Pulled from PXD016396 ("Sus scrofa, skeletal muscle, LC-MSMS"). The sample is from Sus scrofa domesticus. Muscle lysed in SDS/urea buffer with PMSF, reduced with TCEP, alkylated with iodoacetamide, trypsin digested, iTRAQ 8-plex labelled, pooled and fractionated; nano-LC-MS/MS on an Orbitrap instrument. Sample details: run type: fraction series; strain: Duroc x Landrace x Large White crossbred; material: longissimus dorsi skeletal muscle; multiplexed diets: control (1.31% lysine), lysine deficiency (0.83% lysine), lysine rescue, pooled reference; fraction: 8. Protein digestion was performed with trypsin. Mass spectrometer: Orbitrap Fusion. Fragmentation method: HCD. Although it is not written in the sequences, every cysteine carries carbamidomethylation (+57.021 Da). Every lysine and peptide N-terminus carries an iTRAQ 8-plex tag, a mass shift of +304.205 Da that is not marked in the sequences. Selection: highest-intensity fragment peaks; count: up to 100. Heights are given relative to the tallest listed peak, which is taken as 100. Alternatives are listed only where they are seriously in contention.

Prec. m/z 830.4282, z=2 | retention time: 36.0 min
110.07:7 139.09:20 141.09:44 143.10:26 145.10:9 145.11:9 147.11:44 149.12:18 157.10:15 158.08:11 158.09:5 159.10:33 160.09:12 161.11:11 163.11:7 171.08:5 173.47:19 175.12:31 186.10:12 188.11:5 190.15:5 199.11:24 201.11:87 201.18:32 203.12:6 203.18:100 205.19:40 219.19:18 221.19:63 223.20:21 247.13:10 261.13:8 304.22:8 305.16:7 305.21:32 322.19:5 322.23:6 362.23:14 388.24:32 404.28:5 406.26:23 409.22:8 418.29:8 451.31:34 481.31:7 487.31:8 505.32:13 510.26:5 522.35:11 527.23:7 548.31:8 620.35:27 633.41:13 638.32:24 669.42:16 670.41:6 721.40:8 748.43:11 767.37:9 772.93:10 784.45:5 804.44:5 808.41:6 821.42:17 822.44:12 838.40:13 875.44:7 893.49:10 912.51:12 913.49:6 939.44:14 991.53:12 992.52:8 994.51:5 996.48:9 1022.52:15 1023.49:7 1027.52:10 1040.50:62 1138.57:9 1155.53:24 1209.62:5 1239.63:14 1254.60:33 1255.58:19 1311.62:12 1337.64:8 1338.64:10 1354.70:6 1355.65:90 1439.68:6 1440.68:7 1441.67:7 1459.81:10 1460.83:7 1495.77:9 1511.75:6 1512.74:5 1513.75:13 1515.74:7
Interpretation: TVDTTAEQTSFR, near certain
Modifications: only the fixed ones
Formula: C63[13C]7H114N19[15N]O26
Theoretical neutral mass: 1658.8418 Da
Cleavages seen: 11 of 11
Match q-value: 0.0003
Precursor neutral mass: 1658.842 Da
Peaks accounted for:
158.09: y1-NH3
175.12: y1
305.16: y2-NH3
322.19: y2
406.26: b1
409.22: y3
487.31: b2-H2O
505.32: b2
510.26: y4
620.35: b3
638.32: y5
721.40: b4
767.37: y6
804.44: b5-H2O
821.42: parent-H2O++
822.44: b5
838.40: y7
893.49: b6
939.44: y8
1022.52: b7
1040.50: y9
1155.53: y10
1254.60: y11